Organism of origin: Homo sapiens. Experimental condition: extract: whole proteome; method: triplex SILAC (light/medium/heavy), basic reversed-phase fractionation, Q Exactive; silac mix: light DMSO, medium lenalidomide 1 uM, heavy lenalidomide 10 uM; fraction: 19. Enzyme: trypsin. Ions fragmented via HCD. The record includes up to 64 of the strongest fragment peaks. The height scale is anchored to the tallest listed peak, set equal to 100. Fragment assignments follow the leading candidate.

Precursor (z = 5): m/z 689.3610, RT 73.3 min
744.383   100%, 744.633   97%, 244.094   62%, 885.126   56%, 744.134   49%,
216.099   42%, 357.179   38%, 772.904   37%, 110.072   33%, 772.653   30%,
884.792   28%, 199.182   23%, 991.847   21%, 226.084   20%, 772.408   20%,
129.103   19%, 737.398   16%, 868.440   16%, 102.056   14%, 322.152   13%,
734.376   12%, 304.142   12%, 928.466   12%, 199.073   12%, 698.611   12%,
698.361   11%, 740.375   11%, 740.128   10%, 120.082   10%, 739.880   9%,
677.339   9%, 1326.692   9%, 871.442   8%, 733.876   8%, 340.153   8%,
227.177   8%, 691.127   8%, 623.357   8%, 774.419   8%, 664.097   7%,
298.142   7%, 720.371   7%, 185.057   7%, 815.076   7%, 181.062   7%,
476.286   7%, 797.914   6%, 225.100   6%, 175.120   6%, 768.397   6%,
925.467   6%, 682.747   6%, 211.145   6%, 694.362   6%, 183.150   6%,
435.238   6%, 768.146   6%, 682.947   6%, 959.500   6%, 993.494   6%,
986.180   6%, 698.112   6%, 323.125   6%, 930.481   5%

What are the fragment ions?
| m/z | ion |
|---|---|
| 175.120 | y1 |
| 476.286 | y4 |
| 623.357 | y5 |
| 737.398 | y6 |
| 868.440 | y7 |
| 677.339 | y11++ |
| 733.876 | y12++ |
| 797.914 | y13++ |
| 871.442 | y14++ |
| 928.466 | y15++ |
| 1326.692 | y22++ |
| 884.792 | y22+++ |
| 930.481 | y23+++ |
| 959.500 | y24+++ |
| 991.847 | y25+++ |
| 244.094 | b2 |
| 357.179 | b3 |
| 720.371 | y6-NH3 |
| 226.084 | b2-H2O |
| 340.153 | b3-NH3 |
| 216.099 | a2 |
| 304.142 | int. PSH-H2O |
| 322.152 | int. PSH |
| 435.238 | int. LPSH |
| 102.056 | Imm-E |
| 110.072 | Imm-H |
| 120.082 | Imm-F |
| 734.376 | y12++ iso1 |
| 885.126 | y22+++ iso1 |

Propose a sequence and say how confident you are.
NELLPSHPLELSEKNFQLNQDKMNFSTLR
Estimated confidence: 99%
Lower-ranked matches: -

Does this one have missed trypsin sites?
The enzyme failed to cut after K14 and K22, giving a count of 2.

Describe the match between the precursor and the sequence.
m/z (calc) = 689.3543; error = +9.7 ppm.